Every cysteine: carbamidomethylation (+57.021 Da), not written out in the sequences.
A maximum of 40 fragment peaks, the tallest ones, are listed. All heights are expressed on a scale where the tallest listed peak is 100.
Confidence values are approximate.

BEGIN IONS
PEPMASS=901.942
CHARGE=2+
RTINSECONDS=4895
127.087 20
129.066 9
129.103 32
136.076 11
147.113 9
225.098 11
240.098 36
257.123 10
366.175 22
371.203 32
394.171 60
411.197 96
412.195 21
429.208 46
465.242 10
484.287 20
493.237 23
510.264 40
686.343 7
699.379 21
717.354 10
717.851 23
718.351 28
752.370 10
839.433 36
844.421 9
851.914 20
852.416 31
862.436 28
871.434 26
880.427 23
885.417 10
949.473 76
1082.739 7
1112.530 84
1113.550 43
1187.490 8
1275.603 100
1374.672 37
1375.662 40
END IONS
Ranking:
1. [Carbamyl]-EQKVYYSYSQISHK (strong, 95%)
Modifications: carbamylation on the N-terminus; Elemental formula: C81H119N21O26; Protein's organism: Homo sapiens; Measured neutral mass: 1801.869 Da
Explained peaks: [(129.103, "y1-H2O"), (136.076, "imm. Y"), (147.113, "y1"), (225.098, "internal SH"), (371.203, "y3"), (411.197, "b3-H2O"), (429.208, "b3"), (484.287, "y4"), (510.264, "b4-H2O"), (699.379, "y6"), (844.421, "y7-H2O"), (862.436, "y7"), (949.473, "y8"), (1112.530, "y9"), (1275.603, "y10"), (1374.672, "y11")]

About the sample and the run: Sample from Homo sapiens. Conditions of this sample: strain: LoVo. The proteins underwent trypsin digestion. Ions fragmented via HCD.